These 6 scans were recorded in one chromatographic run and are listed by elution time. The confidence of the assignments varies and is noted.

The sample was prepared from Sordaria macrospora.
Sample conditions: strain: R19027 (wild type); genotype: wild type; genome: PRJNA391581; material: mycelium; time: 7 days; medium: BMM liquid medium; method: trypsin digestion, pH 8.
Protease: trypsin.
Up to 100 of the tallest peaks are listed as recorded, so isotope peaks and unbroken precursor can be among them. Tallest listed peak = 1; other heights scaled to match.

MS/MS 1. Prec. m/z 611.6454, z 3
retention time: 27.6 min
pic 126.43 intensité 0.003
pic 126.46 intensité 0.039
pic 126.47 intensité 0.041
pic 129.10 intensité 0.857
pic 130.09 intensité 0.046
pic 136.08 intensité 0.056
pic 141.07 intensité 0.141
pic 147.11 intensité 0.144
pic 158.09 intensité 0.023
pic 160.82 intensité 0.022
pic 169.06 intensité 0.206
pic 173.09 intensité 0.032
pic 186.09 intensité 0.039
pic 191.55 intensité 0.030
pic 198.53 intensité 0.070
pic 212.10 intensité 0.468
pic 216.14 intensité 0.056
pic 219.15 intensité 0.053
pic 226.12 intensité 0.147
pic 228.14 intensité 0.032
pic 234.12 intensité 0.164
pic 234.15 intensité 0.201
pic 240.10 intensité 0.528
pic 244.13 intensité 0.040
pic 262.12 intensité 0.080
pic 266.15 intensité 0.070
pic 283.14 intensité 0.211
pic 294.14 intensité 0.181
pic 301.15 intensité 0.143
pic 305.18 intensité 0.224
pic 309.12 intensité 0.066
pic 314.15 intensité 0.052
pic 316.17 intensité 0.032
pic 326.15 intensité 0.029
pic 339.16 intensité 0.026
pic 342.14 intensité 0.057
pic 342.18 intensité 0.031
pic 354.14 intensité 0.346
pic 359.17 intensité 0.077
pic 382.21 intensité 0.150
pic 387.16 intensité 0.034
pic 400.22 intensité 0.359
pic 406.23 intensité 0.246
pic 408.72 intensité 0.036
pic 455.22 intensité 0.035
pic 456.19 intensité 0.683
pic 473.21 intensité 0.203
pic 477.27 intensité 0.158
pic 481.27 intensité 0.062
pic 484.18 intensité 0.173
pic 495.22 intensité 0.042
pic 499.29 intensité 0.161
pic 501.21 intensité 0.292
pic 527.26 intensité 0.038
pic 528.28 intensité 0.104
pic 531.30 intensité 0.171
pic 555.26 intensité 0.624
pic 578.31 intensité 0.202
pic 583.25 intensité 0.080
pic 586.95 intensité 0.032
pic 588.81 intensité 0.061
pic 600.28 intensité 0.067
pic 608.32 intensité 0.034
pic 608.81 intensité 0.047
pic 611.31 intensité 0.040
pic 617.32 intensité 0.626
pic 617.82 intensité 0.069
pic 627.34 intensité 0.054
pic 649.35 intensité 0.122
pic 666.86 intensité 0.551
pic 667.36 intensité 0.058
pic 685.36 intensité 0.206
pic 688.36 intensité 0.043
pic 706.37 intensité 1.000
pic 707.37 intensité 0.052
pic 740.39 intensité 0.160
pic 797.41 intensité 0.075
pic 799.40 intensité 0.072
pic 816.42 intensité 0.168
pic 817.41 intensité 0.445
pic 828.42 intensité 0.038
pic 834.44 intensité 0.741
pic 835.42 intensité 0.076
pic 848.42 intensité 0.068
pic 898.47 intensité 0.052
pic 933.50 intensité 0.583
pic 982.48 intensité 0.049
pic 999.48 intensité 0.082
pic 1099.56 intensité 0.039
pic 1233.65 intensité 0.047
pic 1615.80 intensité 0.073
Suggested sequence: N[Ammonia-loss]AANFVGDKVQGATATASK - leaning
Precursor neutral mass: 1831.914 Da
What each peak is: 129.10 y(1)-H2O, 130.09 y(1)-NH3, 141.07 a(2), 147.11 y(1), 158.09 int. AN-CO, 169.06 b(2), 173.09 int. AT, 186.09 int. AN, 212.10 a(3), 216.14 y(2)-H2O, 228.14 int. VQ, 234.12 int. NF-CO, 234.15 y(2), 240.10 b(3), 244.13 int. DK, 262.12 int. NF, 301.15 int. GDK, 305.18 y(3), 316.17 y(7)-H2O 2+, 326.15 a(4), 354.14 b(4), 400.22 int. VGDK, 406.23 y(4), 408.72 y(9)-H2O 2+, 473.21 a(5), 477.27 y(5), 484.18 b(5)-NH3, 501.21 b(5), 531.30 y(11) 2+, 578.31 y(6), 583.25 b(6)-NH3, 588.81 y(12) 2+, 600.28 b(6), 608.32 y(13)-H2O 2+, 608.81 y(13)-NH3 2+, 617.32 y(13) 2+, 617.82 y(13) 2+ isotope, 649.35 y(7), 666.86 y(14) 2+, 667.36 y(14) 2+ isotope, 688.36 y(8)-H2O, 706.37 y(8), 740.39 y(15) 2+, 797.41 y(16) 2+, 816.42 y(9)-H2O, 817.41 y(9)-NH3, 834.44 y(9), 933.50 y(10), 982.48 b(10)-NH3, 999.48 b(10), 1233.65 y(13)

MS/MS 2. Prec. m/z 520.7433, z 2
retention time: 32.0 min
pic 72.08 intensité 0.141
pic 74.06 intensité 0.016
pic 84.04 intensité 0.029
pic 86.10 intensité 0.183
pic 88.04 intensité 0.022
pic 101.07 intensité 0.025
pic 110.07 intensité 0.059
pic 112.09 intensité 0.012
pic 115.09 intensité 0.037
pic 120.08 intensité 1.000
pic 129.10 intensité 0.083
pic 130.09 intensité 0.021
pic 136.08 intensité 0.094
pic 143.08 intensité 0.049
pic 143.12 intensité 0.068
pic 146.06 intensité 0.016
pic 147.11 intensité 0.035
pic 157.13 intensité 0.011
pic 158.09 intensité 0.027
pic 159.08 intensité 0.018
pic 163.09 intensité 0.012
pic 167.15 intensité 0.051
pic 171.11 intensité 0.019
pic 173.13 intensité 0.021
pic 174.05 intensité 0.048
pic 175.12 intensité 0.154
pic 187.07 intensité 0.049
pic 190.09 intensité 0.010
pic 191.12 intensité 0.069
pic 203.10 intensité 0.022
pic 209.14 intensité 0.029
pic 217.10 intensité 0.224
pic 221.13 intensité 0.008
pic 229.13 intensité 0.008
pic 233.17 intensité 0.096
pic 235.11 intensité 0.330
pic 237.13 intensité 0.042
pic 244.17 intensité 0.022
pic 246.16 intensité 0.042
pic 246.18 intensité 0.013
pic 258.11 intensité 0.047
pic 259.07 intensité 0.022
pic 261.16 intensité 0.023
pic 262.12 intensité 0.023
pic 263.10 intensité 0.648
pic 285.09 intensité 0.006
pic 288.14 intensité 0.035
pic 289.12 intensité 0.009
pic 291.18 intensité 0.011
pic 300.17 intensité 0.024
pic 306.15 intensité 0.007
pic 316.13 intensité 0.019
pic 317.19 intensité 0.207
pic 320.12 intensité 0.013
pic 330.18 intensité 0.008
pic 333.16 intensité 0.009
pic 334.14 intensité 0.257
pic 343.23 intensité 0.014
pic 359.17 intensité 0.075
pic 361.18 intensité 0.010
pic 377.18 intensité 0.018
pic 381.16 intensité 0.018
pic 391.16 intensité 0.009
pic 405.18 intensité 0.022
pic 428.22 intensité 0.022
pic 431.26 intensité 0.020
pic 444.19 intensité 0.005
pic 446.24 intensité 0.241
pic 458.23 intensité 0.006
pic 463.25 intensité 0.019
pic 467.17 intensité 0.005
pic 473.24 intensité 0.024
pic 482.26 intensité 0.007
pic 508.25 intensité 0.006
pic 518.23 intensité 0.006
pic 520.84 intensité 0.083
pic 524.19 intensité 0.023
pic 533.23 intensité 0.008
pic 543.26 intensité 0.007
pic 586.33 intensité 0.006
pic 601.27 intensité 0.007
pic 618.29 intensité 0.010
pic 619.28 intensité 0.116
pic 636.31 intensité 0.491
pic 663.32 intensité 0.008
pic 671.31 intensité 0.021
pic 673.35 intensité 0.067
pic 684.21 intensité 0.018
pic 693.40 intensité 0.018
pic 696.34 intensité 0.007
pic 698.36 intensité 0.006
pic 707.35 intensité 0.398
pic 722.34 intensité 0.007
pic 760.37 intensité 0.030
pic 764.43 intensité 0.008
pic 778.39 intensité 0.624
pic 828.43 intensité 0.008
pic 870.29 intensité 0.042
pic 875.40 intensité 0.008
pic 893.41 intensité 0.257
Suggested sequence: FDAAW[Trp->Kynurenin]EAAR - fairly confident
Formula: C46H65N13O15 | Calculated monoisotopic mass: 1039.4723 Da | From protein: Uricase (SMACR_02127, A0A8S8ZWE1) | Precursor neutral mass: 1039.472 Da
What each peak is: 84.04 imm. E-H2O, 88.04 imm. D, 112.09 imm. R-NH3, 115.09 int. AA-CO, 120.08 imm. F, 143.08 int. AA, 158.09 y(1)-NH3, 159.08 int. DA-CO, 175.12 y(1), 187.07 int. DA, 229.13 y(2)-NH3, 235.11 a(2), 246.16 y(2), 258.11 int. DAA, 262.12 int. AW[Trp->Kynurenin], 263.10 b(2), 300.17 y(3)-NH3, 306.15 a(3), 316.13 b(3)-H2O, 317.19 y(3), 320.12 int. W[Trp->Kynurenin]E, 333.16 int. AAW[Trp->Kynurenin], 334.14 b(3), 391.16 int. AW[Trp->Kynurenin]E, 405.18 b(4), 428.22 y(4)-H2O, 446.24 y(4), 619.28 y(5)-NH3, 636.31 y(5), 707.35 y(6), 760.37 y(7)-H2O, 778.39 y(7), 875.40 y(8)-H2O, 893.41 y(8)

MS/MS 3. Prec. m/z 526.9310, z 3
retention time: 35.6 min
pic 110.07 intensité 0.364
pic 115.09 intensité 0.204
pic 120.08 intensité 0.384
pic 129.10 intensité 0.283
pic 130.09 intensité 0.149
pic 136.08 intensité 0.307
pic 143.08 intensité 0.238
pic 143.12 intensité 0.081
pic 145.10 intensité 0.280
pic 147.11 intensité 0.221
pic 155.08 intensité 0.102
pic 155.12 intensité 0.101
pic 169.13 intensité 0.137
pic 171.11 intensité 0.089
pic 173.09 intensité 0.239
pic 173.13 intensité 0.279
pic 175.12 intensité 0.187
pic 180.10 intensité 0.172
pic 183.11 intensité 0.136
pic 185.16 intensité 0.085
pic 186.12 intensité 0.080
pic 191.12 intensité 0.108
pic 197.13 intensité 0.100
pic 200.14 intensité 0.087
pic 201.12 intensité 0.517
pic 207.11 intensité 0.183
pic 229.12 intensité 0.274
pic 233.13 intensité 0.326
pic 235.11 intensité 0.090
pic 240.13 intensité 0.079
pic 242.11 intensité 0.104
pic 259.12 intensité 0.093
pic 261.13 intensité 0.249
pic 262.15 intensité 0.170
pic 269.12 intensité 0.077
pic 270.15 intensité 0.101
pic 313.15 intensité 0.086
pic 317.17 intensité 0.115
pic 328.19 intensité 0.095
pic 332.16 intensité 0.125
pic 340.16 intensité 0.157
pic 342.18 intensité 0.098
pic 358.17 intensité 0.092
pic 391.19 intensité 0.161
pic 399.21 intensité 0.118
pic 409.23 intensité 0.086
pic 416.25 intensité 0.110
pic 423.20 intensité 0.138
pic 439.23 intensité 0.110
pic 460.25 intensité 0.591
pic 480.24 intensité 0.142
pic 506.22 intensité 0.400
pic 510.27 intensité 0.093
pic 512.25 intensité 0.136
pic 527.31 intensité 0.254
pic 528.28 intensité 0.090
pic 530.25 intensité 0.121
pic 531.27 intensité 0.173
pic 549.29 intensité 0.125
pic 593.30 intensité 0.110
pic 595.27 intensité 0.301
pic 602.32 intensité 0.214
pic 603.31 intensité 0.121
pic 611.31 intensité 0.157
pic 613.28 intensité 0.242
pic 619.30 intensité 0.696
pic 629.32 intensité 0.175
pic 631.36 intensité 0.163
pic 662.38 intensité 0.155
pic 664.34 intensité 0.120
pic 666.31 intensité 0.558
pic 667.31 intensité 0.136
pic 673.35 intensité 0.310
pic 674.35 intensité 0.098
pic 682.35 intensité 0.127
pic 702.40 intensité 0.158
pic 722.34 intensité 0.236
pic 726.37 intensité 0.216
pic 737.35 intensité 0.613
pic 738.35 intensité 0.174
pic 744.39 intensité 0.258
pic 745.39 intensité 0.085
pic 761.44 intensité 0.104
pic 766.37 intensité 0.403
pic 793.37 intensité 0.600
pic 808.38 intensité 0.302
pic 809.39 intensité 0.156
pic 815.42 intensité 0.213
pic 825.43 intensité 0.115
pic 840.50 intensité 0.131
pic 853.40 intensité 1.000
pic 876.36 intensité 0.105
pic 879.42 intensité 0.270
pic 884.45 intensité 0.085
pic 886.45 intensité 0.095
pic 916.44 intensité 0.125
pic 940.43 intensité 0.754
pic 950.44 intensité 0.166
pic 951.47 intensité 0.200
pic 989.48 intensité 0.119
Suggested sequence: ATSAAGAVAAAAADM[Oxidation]SVK - confident
Formula: C64H111N19O25S | Calculated monoisotopic mass: 1577.7719 Da | From protein: Glucose-6-phosphate 1-epimerase (SMACR_04833, A0A8S8ZRA4) | Precursor neutral mass: 1577.771 Da
What each peak is: 129.10 y(1)-H2O, 130.09 y(1)-NH3, 145.10 a(2), 147.11 y(1), 155.08 b(2)-H2O, 173.09 b(2), 242.11 b(3)-H2O, 313.15 b(4)-H2O, 416.25 y(4)-CH4SO, 480.24 y(4), 512.25 b(7)-H2O, 530.25 b(7), 595.27 y(5), 611.31 b(8)-H2O, 629.32 b(8), 666.31 y(6), 667.31 y(6) isotope, 673.35 y(7)-CH4SO, 674.35 y(7)-CH4SO isotope, 682.35 b(9)-H2O, 737.35 y(7), 738.35 y(7) isotope, 744.39 y(8)-CH4SO, 745.39 y(8)-CH4SO isotope, 808.38 y(8), 809.39 y(8) isotope, 815.42 y(9)-CH4SO, 879.42 y(9)

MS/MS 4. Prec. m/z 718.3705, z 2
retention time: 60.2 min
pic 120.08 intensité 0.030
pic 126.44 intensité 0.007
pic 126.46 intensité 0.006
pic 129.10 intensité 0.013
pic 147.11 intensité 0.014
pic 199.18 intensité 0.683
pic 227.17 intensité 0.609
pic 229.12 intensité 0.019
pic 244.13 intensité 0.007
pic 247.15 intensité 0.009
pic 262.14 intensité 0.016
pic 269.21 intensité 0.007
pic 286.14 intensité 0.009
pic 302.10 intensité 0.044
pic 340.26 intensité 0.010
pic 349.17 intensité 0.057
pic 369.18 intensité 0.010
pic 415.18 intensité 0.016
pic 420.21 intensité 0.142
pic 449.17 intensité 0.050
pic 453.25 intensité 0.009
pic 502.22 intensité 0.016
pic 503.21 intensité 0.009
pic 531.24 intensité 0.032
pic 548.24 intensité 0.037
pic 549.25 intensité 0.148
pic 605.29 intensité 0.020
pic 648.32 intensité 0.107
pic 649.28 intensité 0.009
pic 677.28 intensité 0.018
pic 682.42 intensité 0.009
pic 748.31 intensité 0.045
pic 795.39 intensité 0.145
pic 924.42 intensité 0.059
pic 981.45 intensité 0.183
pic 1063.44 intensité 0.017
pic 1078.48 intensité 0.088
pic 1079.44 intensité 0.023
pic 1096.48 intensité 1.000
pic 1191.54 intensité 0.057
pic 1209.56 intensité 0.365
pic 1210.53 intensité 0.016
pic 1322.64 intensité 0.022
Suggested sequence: LLIN[Deamidated]GEFVEASDK - confident
Formula: C64H102N14O23 | Calculated monoisotopic mass: 1434.7242 Da | From protein: aldehyde dehydrogenase (NAD(+)) (SMACR_03900, A0A8S8ZNS5) | Precursor neutral mass: 1434.726 Da
What each peak is: 120.08 imm. F, 129.10 y(1)-H2O, 147.11 y(1), 199.18 a(2), 227.17 b(2), 229.12 int. IN[Deamidated], 247.15 int. FV, 262.14 y(2), 286.14 int. IN[Deamidated]G, 302.10 int. N[Deamidated]GE, 340.26 b(3), 349.17 y(3), 420.21 y(4), 449.17 int. N[Deamidated]GEF, 531.24 y(5)-H2O, 549.25 y(5), 605.29 y(11) 2+, 648.32 y(6), 795.39 y(7), 924.42 y(8), 981.45 y(9), 1078.48 y(10)-H2O, 1079.44 y(10)-NH3, 1096.48 y(10), 1191.54 y(11)-H2O, 1209.56 y(11), 1322.64 y(12)

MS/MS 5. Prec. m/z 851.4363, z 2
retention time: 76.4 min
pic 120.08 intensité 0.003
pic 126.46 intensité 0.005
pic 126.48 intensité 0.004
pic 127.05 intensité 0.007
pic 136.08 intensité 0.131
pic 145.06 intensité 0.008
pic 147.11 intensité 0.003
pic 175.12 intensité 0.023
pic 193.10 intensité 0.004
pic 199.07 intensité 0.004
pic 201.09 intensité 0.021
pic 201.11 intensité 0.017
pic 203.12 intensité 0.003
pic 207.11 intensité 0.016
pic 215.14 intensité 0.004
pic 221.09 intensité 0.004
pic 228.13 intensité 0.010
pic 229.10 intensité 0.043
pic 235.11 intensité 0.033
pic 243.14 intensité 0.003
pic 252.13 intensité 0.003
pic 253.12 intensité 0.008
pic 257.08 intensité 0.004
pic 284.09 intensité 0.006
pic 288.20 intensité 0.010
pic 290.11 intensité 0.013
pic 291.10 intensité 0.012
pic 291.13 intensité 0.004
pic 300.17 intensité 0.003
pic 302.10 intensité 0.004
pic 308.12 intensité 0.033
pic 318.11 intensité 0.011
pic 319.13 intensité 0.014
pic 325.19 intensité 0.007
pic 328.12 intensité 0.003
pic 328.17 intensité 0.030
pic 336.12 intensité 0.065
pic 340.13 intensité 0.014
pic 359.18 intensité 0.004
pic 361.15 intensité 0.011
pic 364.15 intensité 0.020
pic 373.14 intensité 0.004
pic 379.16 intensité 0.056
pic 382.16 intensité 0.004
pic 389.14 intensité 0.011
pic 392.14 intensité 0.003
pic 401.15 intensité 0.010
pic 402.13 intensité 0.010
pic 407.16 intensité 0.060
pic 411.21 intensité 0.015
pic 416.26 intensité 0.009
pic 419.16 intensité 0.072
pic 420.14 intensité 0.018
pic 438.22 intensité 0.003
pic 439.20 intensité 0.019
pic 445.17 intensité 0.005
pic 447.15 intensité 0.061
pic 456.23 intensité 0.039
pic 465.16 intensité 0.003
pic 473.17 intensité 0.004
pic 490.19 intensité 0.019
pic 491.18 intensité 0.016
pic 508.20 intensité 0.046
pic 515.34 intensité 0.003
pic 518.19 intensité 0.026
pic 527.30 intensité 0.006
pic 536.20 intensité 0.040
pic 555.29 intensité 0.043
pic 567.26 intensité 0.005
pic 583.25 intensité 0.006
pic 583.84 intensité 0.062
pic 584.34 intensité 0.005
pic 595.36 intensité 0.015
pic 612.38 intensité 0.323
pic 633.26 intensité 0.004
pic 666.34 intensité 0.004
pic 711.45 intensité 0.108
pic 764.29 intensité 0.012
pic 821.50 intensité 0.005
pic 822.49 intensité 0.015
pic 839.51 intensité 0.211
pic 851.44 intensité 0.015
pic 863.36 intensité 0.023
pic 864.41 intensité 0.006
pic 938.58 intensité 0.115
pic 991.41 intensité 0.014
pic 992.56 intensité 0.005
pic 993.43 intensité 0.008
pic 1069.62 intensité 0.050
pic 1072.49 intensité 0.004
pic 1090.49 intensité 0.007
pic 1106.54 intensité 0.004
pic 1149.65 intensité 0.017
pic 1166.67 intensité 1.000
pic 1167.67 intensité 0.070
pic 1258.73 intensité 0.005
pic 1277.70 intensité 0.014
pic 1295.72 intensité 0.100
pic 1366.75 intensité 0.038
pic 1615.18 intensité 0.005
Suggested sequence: N[Deamidated]GYAEPMVQVPVQIR - confident
Formula: C75H120N20O23S | Calculated monoisotopic mass: 1700.8556 Da | From protein: Gylcosyl hydrolase 115 C-terminal domain-containing protein (SMACR_06373, A0A8S8ZMS3) | Precursor neutral mass: 1700.858 Da
What each peak is: 136.08 imm. Y, 145.06 a(2), 175.12 y(1), 193.10 int. GY-CO, 201.09 int. AE, 201.11 int. PM-CO, 207.11 int. YA-CO, 221.09 int. GY, 228.13 int. VQ, 229.10 int. PM, 235.11 int. YA, 288.20 y(2), 308.12 a(3), 318.11 b(3)-H2O, 325.19 int. QVP, 328.17 int. PMV, 336.12 b(3), 359.18 int. MVQ, 364.15 int. YAE, 379.16 a(4), 389.14 b(4)-H2O, 407.16 b(4), 416.26 y(3), 456.23 int. PMVQ, 508.20 a(5), 515.34 y(4), 518.19 b(5)-H2O, 536.20 b(5), 555.29 int. PMVQV, 583.84 y(10) 2+, 584.34 y(10) 2+ isotope, 595.36 y(5)-NH3, 612.38 y(5), 633.26 b(6), 711.45 y(6), 764.29 b(7), 822.49 y(7)-NH3, 839.51 y(7), 851.44 precursor 2+, 863.36 b(8), 938.58 y(8), 991.41 b(9), 1069.62 y(9), 1072.49 b(10)-H2O, 1090.49 b(10), 1149.65 y(10)-NH3, 1166.67 y(10), 1167.67 y(10) isotope, 1277.70 y(11)-H2O, 1295.72 y(11), 1366.75 y(12)

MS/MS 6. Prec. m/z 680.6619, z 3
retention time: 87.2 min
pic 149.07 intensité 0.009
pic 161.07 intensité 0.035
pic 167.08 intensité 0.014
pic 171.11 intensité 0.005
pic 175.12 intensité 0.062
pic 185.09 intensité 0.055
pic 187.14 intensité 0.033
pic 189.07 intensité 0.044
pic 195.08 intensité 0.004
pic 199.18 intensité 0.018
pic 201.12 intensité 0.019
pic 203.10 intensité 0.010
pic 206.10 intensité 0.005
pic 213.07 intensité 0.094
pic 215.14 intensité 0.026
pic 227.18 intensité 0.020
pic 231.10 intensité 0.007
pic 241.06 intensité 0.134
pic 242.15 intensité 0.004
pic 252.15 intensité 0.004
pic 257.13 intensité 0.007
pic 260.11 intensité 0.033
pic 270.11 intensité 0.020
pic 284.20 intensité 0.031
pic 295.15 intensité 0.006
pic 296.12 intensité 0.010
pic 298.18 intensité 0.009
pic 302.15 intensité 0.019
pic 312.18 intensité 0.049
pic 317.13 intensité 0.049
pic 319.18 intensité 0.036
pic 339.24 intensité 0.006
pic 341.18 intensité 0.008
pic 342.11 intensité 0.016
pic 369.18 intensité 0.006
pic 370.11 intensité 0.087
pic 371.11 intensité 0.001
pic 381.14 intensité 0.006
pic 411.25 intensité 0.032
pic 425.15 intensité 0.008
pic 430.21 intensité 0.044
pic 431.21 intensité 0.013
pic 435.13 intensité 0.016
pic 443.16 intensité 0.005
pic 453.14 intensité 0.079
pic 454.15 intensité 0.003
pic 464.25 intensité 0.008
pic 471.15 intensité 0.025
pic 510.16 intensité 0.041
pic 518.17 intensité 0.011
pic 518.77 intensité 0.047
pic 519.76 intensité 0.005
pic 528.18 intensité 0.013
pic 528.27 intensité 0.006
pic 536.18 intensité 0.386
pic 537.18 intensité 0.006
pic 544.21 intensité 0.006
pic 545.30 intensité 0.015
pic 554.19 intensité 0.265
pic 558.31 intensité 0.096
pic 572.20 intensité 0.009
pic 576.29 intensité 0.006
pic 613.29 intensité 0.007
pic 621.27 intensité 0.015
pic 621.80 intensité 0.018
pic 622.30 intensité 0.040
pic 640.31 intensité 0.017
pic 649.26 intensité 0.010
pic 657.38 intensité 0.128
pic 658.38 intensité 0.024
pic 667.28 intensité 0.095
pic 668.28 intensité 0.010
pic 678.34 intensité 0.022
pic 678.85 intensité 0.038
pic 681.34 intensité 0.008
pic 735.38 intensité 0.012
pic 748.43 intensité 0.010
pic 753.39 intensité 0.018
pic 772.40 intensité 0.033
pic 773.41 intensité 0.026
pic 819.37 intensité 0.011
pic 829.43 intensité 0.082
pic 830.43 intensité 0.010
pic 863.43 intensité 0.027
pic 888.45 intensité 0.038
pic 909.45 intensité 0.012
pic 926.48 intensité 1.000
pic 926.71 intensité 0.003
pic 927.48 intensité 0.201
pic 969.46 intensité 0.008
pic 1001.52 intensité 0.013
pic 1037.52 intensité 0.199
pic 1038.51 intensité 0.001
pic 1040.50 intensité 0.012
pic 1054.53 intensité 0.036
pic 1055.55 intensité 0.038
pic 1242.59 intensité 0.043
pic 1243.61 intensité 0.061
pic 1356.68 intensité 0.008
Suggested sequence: C[Pyro-carbamidomethyl]PETTILGMQPGDVFVHR - leaning
Precursor neutral mass: 2038.964 Da
What each peak is: 161.07 int. GM-CO, 171.11 int. LG, 175.12 y(1), 185.09 int. TT-H2O, 187.14 int. TI-CO, 189.07 int. GM, 199.18 int. IL-CO, 203.10 int. TT, 213.07 a(2), 215.14 int. TI, 227.18 int. IL, 231.10 int. ET, 241.06 b(2), 260.11 int. MQ, 270.11 int. PGD, 284.20 int. ILG, 295.15 y(2)-NH3, 302.15 int. LGM, 312.18 y(2), 317.13 int. GMQ, 342.11 a(3), 369.18 int. PGDV, 370.11 b(3), 371.11 b(3) isotope, 411.25 y(3), 430.21 int. LGMQ, 431.21 int. LGMQ isotope, 443.16 a(4), 453.14 b(4)-H2O, 454.15 b(4)-H2O isotope, 471.15 b(4), 518.77 y(9)-H2O 2+, 544.21 a(5), 554.19 b(5)-H2O, 558.31 y(4), 572.20 b(5), 613.29 y(11)-NH3 2+, 621.80 y(11) 2+, 657.38 y(5), 658.38 y(5) isotope, 667.28 b(6)-H2O, 668.28 b(6)-H2O isotope, 678.34 y(12) 2+, 772.40 y(6), 773.41 y(6) isotope, 829.43 y(7), 830.43 y(7) isotope, 909.45 y(8)-NH3, 926.48 y(8), 927.48 y(8) isotope, 1037.52 y(9)-NH3, 1038.51 y(9)-NH3 isotope, 1054.53 y(9), 1242.59 y(11)